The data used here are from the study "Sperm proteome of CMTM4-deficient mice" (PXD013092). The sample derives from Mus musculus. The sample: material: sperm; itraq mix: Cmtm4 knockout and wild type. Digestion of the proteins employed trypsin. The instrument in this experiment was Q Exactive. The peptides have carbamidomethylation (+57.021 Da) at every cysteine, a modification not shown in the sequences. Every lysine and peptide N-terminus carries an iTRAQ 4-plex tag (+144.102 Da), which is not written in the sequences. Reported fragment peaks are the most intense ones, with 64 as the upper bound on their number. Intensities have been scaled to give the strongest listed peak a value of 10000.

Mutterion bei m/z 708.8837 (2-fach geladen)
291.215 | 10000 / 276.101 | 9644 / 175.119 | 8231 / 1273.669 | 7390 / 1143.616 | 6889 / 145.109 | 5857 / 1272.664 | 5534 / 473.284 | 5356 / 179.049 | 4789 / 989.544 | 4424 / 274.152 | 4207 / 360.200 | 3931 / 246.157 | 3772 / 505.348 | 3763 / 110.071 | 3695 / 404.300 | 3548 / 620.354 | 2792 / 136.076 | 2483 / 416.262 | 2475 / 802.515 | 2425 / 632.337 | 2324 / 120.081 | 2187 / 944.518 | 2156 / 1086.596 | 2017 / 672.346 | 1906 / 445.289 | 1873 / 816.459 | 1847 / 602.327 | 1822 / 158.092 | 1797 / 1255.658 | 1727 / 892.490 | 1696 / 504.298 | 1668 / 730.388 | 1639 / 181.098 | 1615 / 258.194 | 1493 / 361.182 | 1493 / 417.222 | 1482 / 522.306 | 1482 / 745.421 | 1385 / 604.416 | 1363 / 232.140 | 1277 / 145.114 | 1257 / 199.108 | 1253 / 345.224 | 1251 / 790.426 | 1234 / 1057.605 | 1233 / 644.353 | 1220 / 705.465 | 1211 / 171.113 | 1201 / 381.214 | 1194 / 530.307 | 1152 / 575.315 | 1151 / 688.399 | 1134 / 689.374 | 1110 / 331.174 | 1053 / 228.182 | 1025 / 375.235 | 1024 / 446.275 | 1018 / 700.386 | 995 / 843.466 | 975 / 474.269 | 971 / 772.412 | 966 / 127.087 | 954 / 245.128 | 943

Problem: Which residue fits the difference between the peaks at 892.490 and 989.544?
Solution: A gap of 97.054 fits proline (P), residue mass 97.053.

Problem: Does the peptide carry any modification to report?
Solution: No, nothing to report.

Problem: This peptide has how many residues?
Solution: Residue count: 12.

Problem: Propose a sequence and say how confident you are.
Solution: EGPPFISEAAVR, probability 99%

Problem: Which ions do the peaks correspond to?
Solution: [(120.08, "imm(F)"), (145.11, "intact tag"), (158.09, "y1-NH3"), (175.12, "y1"), (246.16, "a1"), (274.15, "b1"), (331.17, "b2"), (345.22, "y3"), (416.26, "y4"), (632.34, "y6"), (644.35, "a5"), (672.35, "b5"), (745.42, "y7"), (892.49, "y8"), (989.54, "y9"), (1086.60, "y10"), (1143.62, "y11")]

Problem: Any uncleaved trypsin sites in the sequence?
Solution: None were missed.